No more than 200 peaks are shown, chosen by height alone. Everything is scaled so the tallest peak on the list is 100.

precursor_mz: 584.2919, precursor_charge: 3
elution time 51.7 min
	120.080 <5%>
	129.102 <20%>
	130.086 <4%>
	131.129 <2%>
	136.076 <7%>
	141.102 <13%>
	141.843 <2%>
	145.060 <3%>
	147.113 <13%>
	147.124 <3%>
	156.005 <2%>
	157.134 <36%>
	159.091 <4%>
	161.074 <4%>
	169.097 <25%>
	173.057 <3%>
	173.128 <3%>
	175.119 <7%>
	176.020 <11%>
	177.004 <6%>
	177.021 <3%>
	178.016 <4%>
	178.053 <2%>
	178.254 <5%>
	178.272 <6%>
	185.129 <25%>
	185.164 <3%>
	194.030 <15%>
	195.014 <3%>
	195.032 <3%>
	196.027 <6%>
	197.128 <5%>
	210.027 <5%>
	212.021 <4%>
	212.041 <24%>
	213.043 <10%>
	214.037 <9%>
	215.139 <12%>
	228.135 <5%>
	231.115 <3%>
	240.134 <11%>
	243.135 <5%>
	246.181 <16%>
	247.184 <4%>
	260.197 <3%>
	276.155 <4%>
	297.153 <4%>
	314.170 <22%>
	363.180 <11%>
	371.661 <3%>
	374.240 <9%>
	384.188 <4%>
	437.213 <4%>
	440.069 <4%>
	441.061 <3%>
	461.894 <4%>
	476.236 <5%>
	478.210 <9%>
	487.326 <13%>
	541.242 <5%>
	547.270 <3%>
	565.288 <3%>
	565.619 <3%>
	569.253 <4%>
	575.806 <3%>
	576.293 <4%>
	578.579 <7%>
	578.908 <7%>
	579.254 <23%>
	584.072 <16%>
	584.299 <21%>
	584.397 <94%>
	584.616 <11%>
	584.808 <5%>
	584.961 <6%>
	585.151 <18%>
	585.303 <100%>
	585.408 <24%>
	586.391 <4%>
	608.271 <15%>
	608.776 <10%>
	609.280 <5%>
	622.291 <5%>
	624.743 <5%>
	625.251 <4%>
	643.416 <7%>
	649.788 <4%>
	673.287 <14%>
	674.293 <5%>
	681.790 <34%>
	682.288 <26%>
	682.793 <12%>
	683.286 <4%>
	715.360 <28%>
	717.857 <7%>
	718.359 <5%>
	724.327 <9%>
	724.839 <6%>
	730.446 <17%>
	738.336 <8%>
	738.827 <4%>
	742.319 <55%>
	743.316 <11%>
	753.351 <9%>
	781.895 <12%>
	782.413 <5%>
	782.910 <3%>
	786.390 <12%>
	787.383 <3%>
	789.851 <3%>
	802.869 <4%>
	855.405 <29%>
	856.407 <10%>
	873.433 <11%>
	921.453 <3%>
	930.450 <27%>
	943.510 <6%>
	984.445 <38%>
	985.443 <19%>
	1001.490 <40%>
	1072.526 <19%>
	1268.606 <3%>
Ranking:
* GMKDRLELWC(+57.02)TDVK (high, 90%)
Theoretical neutral mass: 1749.8542 Da | Mass error: -0.2 ppm | Explained intensity: 9% | Backbone bonds with an ion: 7 of 13 | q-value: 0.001 | Organism: Mus musculus | Order not shown by the fragments: G1-M2, D4-E7, C10-D12
Fragment matches: y1-H2O at 129.102, y1-NH3 at 130.086, y1 at 147.113, Imm-W at 159.091, a2 at 161.074, y2 at 246.181, y2 iso1 at 247.184, b9²⁺ at 565.288, y5 at 622.291, y11²⁺ at 717.857, y11²⁺ iso1 at 718.359, b12²⁺ at 753.351, y12²⁺ at 781.895, b13²⁺ at 802.869, y7 at 921.453, b8 at 943.510
Probably mixed in: AIEIYTDMGR (2+, m/z 584.79): y1 at 175.119, b2 at 185.129, b3 at 314.170, y3 at 363.180, y4 at 478.210, y5 at 579.254, y6 at 742.319, y7 at 855.405, y8 at 984.445

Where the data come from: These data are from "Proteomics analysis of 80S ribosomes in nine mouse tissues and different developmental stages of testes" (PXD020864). Material from Mus musculus was analysed. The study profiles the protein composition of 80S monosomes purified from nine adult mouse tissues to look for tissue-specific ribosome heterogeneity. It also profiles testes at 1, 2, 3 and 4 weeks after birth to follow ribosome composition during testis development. The sample: material: kidney; time: adult; extract: 80S ribosome (monosome) proteins. The proteins had been digested by trypsin. Spectra from Orbitrap Fusion Lumos, fragmentation method HCD.